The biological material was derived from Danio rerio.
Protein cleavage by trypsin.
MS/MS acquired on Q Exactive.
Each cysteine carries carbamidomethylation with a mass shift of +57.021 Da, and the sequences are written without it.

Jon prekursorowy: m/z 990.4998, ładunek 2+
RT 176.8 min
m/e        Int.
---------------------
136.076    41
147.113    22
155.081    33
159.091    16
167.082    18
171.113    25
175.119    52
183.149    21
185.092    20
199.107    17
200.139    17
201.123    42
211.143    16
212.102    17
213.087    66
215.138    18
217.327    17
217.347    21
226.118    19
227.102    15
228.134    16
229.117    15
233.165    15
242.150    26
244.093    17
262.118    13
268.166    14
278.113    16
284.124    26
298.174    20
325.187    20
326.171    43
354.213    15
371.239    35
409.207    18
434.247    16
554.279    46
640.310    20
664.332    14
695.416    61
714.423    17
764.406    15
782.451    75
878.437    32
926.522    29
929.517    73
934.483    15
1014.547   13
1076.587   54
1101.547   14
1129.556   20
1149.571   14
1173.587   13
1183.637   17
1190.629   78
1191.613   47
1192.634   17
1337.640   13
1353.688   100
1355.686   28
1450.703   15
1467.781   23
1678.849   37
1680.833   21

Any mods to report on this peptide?
No reportable modification.

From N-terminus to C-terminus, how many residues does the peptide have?
17 amino acid residues.

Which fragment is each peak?
175.119: y1, 371.239: y3, 695.416: y6, 782.451: y7, 929.517: y8, 1076.587: y9, 1190.629: y10, 1353.688: y11, 1678.849: y14, 354.213: y3-NH3, 155.081: b2-H2O, 284.124: b3-H2O, 298.174: internal SPL, 325.187: internal PLN, 326.171: internal PDI, 136.076: Imm-Y

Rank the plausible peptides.
ATEPDIYNFFSPLNPVR
Match confidence: 99%

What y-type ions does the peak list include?
y1, y3, y6, y7, y8, y9, y10, y11 and y14.

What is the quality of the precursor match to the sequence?
Using the theoretical m/z of 990.4967, one obtains an error of +3.1 ppm.

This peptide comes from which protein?
Heterogeneous nuclear ribonucleoprotein H1,-like (hnrnph1l, F1QFJ8), residues 265 to 281.

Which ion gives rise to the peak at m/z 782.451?
The peak at m/z 782.451 comes from y7, that is, the last 7 residues (SPLNPVR), charge 1+.